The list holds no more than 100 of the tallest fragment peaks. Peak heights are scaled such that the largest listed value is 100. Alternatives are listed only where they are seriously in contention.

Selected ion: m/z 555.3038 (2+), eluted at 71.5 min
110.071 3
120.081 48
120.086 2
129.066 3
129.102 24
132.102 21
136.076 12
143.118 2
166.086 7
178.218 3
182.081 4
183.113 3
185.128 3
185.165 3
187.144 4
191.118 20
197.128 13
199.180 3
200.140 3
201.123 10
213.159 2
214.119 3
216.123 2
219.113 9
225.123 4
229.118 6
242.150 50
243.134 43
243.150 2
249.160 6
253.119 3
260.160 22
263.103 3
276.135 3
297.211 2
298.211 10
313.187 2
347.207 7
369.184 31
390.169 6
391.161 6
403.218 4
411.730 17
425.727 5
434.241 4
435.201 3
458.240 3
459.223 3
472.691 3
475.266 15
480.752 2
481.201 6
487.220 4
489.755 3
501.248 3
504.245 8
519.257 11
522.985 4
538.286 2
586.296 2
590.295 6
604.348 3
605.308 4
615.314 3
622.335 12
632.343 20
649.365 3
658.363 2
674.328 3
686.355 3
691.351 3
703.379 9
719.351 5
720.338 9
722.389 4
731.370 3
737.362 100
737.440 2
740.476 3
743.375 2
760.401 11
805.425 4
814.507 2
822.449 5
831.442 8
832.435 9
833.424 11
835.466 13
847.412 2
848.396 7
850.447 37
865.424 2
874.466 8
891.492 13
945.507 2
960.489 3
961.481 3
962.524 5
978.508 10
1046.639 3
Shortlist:
1. FAKQFDIQL | very strong
Mods: none | Formula: C53H80N12O14 | Error: +1.2 ppm | Bonds covered: 8 of 8 | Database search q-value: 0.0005 | From protein: Glutamate--cysteine ligase regulatory subunit (GCLM, P48507) | Location: 203-211 | Organism: Homo sapiens | Order taken from the database: none
Peak assignments:
imm. F: 120.081
y1+: 132.102
a2+: 191.118
int AK: 200.140
int DI-CO: 201.123
b2+: 219.113
int DI: 229.118
y2-H2O+: 242.150
y2-NH3+: 243.134
y2+: 260.160
int FD: 263.103
int QF: 276.135
b3+: 347.207
b6++: 369.184
int QFD: 391.161
b7++: 425.727
b4-NH3+: 458.240
b4+: 475.266
b8-H2O++: 480.752
b8++: 489.755
int QFDI: 504.245
int KQFD: 519.257
b5-NH3+: 605.308
b5+: 622.335
b6-H2O+: 719.351
b6-NH3+: 720.338
b6+: 737.362
a7+: 822.449
b7-H2O+: 832.435
b7-NH3+: 833.424
b7+: 850.447
y7-NH3+: 874.466
y7+: 891.492
y8-NH3+: 945.507
b8-H2O+: 960.489
b8-NH3+: 961.481
y8+: 962.524
b8+: 978.508

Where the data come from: The sample is from Homo sapiens. Sample conditions: extract: HLA-I bound peptides (immunoprecipitation). Digestion protocol: none (no protease). The instrument in this experiment was Orbitrap Fusion Lumos; ions were fragmented by HCD.